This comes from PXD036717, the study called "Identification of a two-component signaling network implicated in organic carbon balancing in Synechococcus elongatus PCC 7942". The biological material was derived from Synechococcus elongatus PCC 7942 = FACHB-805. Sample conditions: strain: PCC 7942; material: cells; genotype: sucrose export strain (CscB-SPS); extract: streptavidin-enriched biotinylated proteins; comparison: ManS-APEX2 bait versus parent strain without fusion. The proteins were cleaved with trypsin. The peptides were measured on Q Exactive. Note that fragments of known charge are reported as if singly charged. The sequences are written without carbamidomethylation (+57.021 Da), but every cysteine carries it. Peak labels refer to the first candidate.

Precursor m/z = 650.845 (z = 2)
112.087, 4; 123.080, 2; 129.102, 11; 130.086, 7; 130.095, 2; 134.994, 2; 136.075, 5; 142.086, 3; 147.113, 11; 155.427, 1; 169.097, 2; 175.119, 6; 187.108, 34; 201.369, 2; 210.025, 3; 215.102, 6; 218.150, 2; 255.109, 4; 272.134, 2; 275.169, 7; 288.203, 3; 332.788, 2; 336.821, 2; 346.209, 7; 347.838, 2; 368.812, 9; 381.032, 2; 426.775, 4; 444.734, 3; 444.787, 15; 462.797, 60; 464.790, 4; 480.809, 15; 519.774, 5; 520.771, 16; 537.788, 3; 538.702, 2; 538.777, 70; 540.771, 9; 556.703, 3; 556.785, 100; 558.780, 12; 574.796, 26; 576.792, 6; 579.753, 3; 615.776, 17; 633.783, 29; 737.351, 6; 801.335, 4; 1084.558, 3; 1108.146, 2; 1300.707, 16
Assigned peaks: 147.11 y1, 218.15 y2, 275.17 y3, 346.21 y4, 272.13 b2, 129.10 y1-H2O, 130.09 y1-NH3, 255.11 b2-NH3, 112.09 Imm-R-NH3
Sequence: DRTPAIATEAGAK
Est. probability: 0.90
Intensity explained: 10%
Cleavages seen: 5 of 12
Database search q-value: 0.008
Source protein: TPR repeat-containing protein Synpcc7942_0270 (Synpcc7942_0270, P42460)
Position in protein: 46-58
Measured neutral mass: 1299.675 Da
Order not fixed by the main ion series: D1-R2, T3-E9